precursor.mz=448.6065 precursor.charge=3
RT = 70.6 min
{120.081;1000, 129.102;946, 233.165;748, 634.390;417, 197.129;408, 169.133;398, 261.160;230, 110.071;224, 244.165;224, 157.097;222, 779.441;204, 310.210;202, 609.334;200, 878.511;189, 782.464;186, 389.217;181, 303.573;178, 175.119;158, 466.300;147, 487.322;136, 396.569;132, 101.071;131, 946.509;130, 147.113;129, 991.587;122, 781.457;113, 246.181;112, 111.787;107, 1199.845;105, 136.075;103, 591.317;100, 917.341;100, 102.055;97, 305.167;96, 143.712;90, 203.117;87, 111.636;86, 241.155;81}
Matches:
1) GVPVLVGLLDHPK: confident, 99%
Modified residues: none | Calculated monoisotopic mass: 1342.7973 Da | Precursor mass error: +0.3 ppm | From protein: Catenin delta 1 (CTNND1, A0ABI0NUK1) | Precursor neutral mass: 1342.798 Da | Residues whose order the peaks leave open: G1-V2, P3-V4, G7-L8, L9-H11
Fragment assignments:
| m/z | ion |
|---|---|
| 110.071 | imm H |
| 129.102 | a2 |
| 147.113 | y1 |
| 157.097 | b2 |
| 244.165 | y2 |
| 305.167 | y5^2+ |
| 310.210 | internal PVL |
| 466.300 | b5 |
| 591.317 | y5-H2O |
| 609.334 | y5 |
| 779.441 | y7 |
| 878.511 | y8 |
| 991.587 | y9 |

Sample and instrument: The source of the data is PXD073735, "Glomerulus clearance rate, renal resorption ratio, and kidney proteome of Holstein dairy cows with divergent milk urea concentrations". Organism of origin: Bos taurus. Cleaved with trypsin. Run on Q Exactive HF.